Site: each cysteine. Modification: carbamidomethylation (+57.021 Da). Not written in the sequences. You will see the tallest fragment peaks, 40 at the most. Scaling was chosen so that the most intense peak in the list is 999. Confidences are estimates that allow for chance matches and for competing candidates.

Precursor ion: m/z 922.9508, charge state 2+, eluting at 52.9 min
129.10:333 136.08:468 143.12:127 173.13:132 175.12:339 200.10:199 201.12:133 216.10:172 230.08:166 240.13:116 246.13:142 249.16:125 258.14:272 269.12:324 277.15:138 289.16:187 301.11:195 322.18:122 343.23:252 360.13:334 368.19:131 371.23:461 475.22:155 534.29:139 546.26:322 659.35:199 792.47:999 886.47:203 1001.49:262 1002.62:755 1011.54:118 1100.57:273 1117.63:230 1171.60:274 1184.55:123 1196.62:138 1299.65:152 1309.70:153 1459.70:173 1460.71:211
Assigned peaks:
175.12,y1
289.16,y2
475.22,y4
546.26,y5
659.35,y6
886.47,y8
1001.49,y9
1100.57,y10
1171.60,y11
1459.70,y13
200.10,b3
269.12,b4-18
368.19,b5-18
216.10,int AGS
301.11,int GEN
360.13,int CQA
1460.71,y13 M+1
Proposed sequence: AAGSVCQAVDQVIAGENR
Confidence: 99%
Modifications: only the fixed ones | Chemical formula: C74H125N25O28S | Theoretical neutral mass: 1843.8847 Da | Share of listed intensity explained: 41% | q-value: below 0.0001 | Protein match: Histone deacetylase domain-containing protein (PTTT1_LOCUS42303, A0A8J9SU04) | Organism: Phaeodactylum tricornutum | Neutral mass: 1843.887 Da | Order not fixed by the main ion series: A1-G3, S4-V5, C6-Q7, Q11-V12, G15-E16

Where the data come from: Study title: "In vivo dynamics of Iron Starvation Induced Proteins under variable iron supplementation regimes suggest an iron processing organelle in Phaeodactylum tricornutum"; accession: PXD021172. In terms of species, the sample is from Phaeodactylum tricornutum. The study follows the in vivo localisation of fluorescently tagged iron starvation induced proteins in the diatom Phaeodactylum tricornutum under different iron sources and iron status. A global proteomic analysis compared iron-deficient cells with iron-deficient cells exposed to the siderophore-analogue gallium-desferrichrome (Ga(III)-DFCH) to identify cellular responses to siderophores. Experimental condition: material: cells. Peptides were generated by digestion with trypsin. The mass spectrometer used for acquisition was Q Exactive Plus.